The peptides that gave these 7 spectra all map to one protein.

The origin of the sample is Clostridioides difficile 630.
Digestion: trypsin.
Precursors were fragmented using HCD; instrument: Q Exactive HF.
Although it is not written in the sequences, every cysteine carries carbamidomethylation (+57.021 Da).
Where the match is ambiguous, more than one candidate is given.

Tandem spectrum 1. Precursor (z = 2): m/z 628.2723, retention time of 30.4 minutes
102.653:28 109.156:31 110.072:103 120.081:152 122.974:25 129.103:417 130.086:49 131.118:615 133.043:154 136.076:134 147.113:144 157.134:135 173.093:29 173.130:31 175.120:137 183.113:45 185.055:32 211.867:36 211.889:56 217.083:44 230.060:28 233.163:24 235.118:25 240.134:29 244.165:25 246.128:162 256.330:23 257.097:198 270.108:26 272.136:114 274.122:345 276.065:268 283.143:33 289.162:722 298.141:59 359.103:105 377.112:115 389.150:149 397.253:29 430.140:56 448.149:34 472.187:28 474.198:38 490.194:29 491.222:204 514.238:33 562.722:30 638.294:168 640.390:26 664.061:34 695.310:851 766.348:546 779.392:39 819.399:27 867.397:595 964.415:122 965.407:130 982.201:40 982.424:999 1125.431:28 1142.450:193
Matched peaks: 175.120 = y1, 289.162 = y2, 491.222 = y4, 638.294 = y5, 695.310 = y6, 766.348 = y7, 867.397 = y8, 982.424 = y9, 1142.450 = y10, 274.122 = b2, 389.150 = b3, 490.194 = b4, 272.136 = y2-NH3, 474.198 = y4-NH3, 964.415 = y9-H2O, 1125.431 = y10-NH3, 562.722 = y10-H2O^2+, 472.187 = b4-H2O, 246.128 = a2, 173.093 = TA internal, 217.083 = DT internal, 276.065 = CD internal, 359.103 = CDT-H2O internal, 377.112 = CDT internal, 448.149 = CDTA internal, 120.081 = imm F, 133.043 = imm C(cam)
Possible sequences:
1. LCDTAGFSDNR | 99%

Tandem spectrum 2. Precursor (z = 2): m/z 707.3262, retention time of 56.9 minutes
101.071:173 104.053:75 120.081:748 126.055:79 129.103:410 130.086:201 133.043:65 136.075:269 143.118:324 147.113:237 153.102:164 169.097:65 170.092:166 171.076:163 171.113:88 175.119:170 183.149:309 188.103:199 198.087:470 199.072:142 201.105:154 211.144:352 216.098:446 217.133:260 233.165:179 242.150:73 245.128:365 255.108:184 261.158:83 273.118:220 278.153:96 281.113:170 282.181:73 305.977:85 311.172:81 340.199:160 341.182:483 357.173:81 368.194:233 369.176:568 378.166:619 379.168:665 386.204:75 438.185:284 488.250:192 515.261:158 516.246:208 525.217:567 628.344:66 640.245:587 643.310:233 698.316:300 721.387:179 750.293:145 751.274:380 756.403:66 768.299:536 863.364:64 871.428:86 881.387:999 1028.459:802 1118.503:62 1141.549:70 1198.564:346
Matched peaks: 147.113 = y1, 278.153 = y2, 438.185 = y3, 525.217 = y4, 640.245 = y5, 768.299 = y6, 881.387 = y7, 1028.459 = y8, 1141.549 = y9, 1198.564 = y10, 643.310 = y11^2+, 216.098 = b2, 273.118 = b3, 386.204 = b4, 129.103 = y1-H2O, 130.086 = y1-NH3, 750.293 = y6-H2O, 751.274 = y6-NH3, 863.364 = y7-H2O, 198.087 = b2-H2O, 199.072 = b2-NH3, 255.108 = b3-H2O, 368.194 = b4-H2O, 369.176 = b4-NH3, 515.261 = b5-H2O, 516.246 = b5-NH3, 628.344 = b6-H2O, 756.403 = b7-H2O, 871.428 = b8-H2O, 1118.503 = b10-H2O, 101.071 = a1, 188.103 = a2, 245.128 = a3, 698.316 = p-H2O^2+, 143.118 = GL-CO internal, 171.113 = GL internal, 233.165 = LF-CO internal, 242.150 = LQ internal, 261.158 = LF internal, 104.053 = imm M, 120.081 = imm F, 133.043 = imm C(cam)
Possible sequences:
1. QSGLFLQDSCMK | 99%

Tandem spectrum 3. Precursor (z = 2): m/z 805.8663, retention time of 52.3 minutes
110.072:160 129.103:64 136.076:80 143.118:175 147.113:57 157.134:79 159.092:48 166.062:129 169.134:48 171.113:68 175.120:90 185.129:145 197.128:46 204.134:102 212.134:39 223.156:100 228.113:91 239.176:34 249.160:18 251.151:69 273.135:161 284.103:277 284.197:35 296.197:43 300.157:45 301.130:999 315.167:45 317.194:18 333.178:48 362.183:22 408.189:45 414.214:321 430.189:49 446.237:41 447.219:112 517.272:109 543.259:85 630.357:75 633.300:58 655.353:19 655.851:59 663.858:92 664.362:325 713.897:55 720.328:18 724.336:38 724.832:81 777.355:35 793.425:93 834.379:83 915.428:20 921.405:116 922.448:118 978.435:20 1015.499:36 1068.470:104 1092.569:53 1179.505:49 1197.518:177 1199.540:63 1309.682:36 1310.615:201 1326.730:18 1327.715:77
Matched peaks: 147.113 = y1, 204.134 = y2, 333.178 = y3, 447.219 = y4, 633.300 = y5, 720.328 = y6, 921.405 = y9, 1068.470 = y10, 1197.518 = y11, 1310.615 = y12, 724.336 = y13^2+, 301.130 = b2, 414.214 = b3, 543.259 = b4, 777.355 = b6, 834.379 = b7, 978.435 = b9, 129.103 = y1-H2O, 315.167 = y3-H2O, 430.189 = y4-NH3, 1179.505 = y11-H2O, 273.135 = a2, 223.156 = HI-CO internal, 251.151 = HI internal, 110.072 = imm H, 136.076 = imm Y, 159.092 = imm W
Possible sequences:
1. YHIEFSGGSWNEGK | 99%

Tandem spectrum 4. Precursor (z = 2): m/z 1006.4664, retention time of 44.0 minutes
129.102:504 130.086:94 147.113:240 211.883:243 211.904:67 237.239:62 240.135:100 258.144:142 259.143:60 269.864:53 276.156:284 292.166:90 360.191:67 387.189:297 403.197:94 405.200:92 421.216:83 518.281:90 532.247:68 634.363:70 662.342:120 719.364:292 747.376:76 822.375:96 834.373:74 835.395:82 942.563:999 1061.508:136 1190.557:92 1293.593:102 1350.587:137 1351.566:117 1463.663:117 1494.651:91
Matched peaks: 147.113 = y1, 276.156 = y2, 405.200 = y3, 518.281 = y4, 719.364 = y6, 834.373 = y7, 1061.508 = y9, 1190.557 = y10, 1350.587 = y11, 1463.663 = y12, 292.166 = b2, 421.216 = b3, 662.342 = b5, 822.375 = b6, 1293.593 = b10, 1494.651 = b12, 129.102 = y1-H2O, 130.086 = y1-NH3, 258.144 = y2-H2O, 387.189 = y3-H2O, 403.197 = b3-H2O, 532.247 = b4-NH3
Possible sequences:
1. KYEQLCENLDSNIEEK | 99%

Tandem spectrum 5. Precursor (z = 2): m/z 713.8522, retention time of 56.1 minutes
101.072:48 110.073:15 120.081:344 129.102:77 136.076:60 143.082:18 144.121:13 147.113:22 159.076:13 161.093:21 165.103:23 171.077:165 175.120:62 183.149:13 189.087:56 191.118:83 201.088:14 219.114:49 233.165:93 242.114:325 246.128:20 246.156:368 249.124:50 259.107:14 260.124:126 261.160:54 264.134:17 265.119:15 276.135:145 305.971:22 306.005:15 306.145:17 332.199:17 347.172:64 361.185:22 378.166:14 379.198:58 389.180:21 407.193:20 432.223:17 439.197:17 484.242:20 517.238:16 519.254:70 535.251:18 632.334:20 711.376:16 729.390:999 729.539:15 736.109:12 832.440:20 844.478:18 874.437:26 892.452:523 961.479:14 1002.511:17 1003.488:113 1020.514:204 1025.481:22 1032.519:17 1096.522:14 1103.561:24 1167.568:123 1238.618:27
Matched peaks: 175.120 = y1, 246.156 = y2, 361.185 = y3, 432.223 = y4, 519.254 = y5, 632.334 = y6, 729.390 = y7, 892.452 = y8, 1020.514 = y9, 1238.618 = y11, 189.087 = b2, 260.124 = b3, 407.193 = b4, 535.251 = b5, 711.376 = y7-H2O, 874.437 = y8-H2O, 1002.511 = y9-H2O, 1003.488 = y9-NH3, 171.077 = b2-H2O, 242.114 = b3-H2O, 389.180 = b4-H2O, 517.238 = b5-H2O, 161.093 = a2, 379.198 = a4, 159.076 = SA internal, 191.118 = AF-CO internal, 219.114 = AF internal, 276.135 = FQ internal, 306.145 = SAF internal, 347.172 = AFQ internal, 439.197 = FQY internal, 484.242 = PISAD internal, 101.072 = imm Q, 120.081 = imm F, 136.076 = imm Y
Possible sequences:
1. TSAFQYPISADAR | 99%

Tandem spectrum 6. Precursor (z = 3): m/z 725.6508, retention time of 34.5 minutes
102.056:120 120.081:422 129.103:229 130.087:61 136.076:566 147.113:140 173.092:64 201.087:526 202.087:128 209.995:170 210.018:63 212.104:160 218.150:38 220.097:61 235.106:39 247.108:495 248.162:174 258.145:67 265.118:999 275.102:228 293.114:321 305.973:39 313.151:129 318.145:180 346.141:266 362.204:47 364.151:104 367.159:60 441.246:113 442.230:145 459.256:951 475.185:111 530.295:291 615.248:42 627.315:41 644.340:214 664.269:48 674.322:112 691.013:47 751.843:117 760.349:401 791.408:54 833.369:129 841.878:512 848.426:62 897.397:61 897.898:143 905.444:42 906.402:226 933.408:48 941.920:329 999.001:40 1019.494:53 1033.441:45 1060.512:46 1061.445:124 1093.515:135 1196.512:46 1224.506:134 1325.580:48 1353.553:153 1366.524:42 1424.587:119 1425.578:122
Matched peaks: 147.113 = y1, 248.162 = y2, 362.204 = y3, 459.256 = y4, 530.295 = y5, 644.340 = y6, 791.408 = y7, 848.426 = y8, 905.444 = y9, 1019.494 = y10, 674.322 = y13^2+, 760.349 = y15^2+, 841.878 = y16^2+, 906.402 = y17^2+, 941.920 = y18^2+, 293.114 = b2, 364.151 = b3, 664.269 = b12^2+, 129.103 = y1-H2O, 130.087 = y1-NH3, 173.092 = y3-NH3^2+, 441.246 = y4-H2O, 442.230 = y4-NH3, 627.315 = y6-NH3, 751.843 = y15-NH3^2+, 833.369 = y16-NH3^2+, 897.397 = y17-H2O^2+, 897.898 = y17-NH3^2+, 933.408 = y18-NH3^2+, 275.102 = b2-H2O, 346.141 = b3-H2O, 475.185 = b4-H2O, 1366.524 = b13-H2O, 102.056 = a1, 265.118 = a2, 201.087 = AE internal, 212.104 = PN internal, 235.106 = YA internal, 313.151 = PNT internal, 120.081 = imm F, 136.076 = imm Y
Possible sequences:
1. EYAEYGDRGDNGGFNAPNTK | 99%

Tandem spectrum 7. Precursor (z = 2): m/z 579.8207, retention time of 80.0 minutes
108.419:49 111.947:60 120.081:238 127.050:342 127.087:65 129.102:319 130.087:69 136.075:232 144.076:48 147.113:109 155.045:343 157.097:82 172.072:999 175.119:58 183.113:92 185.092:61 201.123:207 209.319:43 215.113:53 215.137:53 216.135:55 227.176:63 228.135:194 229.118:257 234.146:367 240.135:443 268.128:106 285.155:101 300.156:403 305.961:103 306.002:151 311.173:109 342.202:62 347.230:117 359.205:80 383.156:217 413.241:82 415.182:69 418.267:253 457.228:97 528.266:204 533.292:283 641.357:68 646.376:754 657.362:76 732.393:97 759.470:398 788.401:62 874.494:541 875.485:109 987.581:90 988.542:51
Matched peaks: 147.113 = y1, 234.146 = y2, 347.230 = y3, 418.267 = y4, 533.292 = y5, 646.376 = y6, 759.470 = y7, 874.494 = y8, 987.581 = y9, 172.072 = b2, 285.155 = b3, 129.102 = y1-H2O, 130.087 = y1-NH3, 216.135 = y2-H2O, 155.045 = b2-NH3, 268.128 = b3-NH3, 383.156 = b4-NH3, 144.076 = a2, 183.113 = LS-H2O internal, 201.123 = LS internal, 227.176 = II internal, 228.135 = NL internal, 229.118 = LD internal, 300.156 = IDA internal, 342.202 = LDI internal, 413.241 = IIDA internal, 457.228 = DIID internal
Possible sequences:
1. GNLDIIDALSK | 99%

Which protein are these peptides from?
Uncharacterized protein (CD630_05890, Q189D4).

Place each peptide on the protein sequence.
LCDTAGFSDNR (103-113), KYEQLCENLDSNIEEK (198-213), TSAFQYPISADAR (256-268), QSGLFLQDSCMK (342-353), GNLDIIDALSK (360-370), YHIEFSGGSWNEGK (769-782), EYAEYGDRGDNGGFNAPNTK (788-807).

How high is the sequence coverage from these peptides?
In residues: 97 of 831, or 12%.